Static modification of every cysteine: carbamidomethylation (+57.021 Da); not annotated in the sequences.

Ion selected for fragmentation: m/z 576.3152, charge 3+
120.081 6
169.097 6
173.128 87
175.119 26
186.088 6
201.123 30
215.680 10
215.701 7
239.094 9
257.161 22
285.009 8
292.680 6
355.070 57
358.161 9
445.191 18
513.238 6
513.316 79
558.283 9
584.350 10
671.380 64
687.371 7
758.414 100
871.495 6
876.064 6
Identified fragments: 175.119 -> y1, 513.316 -> y5, 257.161 -> y5^2, 584.350 -> y6, 292.680 -> y6^2, 671.380 -> y7, 758.414 -> y8, 871.495 -> y9, 201.123 -> b2, 445.191 -> b4, 558.283 -> b5, 173.128 -> a2, 169.097 -> int(AP), 186.088 -> int(AN), 358.161 -> int(IED)
Putative peptide: SIEDILANISSAPAAVR 99%
Mods: none
Formula: C74H127N21O26
Theoretical neutral mass: 1725.9261 Da
Intensity explained: 81%
Bonds covered: 9 of 16
Precursor neutral mass: 1725.924 Da
Order taken from the database: S1-I2, E3-D4, L6-N8, P13-V16

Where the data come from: The sample: organism: biofilm bacterial community (Sphingomonas, Caulobacter, Acidovorax); material: biofilm scraped from pool wall; setting: storage pool for radioactive materials in a nuclear facility. Proteolytic enzyme: trypsin. The measurements were made on Q Exactive HF.